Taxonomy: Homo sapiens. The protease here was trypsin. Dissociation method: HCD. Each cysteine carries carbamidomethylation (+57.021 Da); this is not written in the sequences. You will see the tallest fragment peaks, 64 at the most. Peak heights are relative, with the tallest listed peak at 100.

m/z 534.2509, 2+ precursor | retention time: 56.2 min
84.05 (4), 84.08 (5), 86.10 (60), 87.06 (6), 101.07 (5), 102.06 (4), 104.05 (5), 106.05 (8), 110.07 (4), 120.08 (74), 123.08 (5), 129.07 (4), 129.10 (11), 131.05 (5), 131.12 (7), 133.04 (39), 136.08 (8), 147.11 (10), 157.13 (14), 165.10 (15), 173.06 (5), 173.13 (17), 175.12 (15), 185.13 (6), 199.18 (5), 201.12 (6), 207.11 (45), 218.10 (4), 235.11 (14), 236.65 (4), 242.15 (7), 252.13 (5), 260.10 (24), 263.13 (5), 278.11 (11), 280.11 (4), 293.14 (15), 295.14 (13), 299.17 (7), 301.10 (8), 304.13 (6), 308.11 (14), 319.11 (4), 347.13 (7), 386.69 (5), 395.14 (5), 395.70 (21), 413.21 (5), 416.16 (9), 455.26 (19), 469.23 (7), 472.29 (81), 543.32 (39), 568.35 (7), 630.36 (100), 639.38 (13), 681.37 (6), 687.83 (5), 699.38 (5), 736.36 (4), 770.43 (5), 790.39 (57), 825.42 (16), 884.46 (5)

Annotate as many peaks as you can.
175.12,y1 +R
472.29,y4 +PSL
236.65,y4++
543.32,y5 +A
630.36,y6 +S
790.39,y7 +C
395.70,y7++
469.23,y8++ +F
131.05,b1 +[Carbamyl]-S
278.11,b2 +F
455.26,y4-NH3
386.69,y7-H2O++
260.10,b2-H2O
173.13,int. SL-CO
201.12,int. SL
280.11,int. FC-CO
301.10,int. CSA-H2O
308.11,int. FC
319.11,int. CSA
395.14,int. FCS
416.16,int. CSAP
86.10,imm L/I
120.08,imm F
133.04,imm C(cam)

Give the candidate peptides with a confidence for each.
- [Carbamyl]-SFCSAPSLR (almost certain)

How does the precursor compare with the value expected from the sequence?
The theoretical value, m/z 534.2506, yields a relative error of +0.6 ppm.

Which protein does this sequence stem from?
Zinc finger protein 687 (ZNF687, Q8N1G0), residues 1001 to 1009.